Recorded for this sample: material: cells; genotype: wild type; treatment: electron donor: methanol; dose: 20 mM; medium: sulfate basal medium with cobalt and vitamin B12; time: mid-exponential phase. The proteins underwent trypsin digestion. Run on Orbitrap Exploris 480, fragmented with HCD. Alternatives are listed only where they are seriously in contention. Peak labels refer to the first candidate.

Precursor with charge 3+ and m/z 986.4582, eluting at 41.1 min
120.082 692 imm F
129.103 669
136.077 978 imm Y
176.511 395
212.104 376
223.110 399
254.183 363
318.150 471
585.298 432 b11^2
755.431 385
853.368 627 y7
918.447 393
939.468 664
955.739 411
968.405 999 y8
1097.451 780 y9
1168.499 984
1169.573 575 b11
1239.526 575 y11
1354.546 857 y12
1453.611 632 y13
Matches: {"FEATHVVNTVAYTAVDAAEDEADEAYR": 0.90}
Error: +5.6 ppm | Explained intensity: 56% | Backbone bonds with an ion: 7 of 26 | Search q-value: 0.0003 | From protein: dTDP-4-dehydrorhamnose reductase (rfbD, A0A4P6HS07) | Residues: 58-84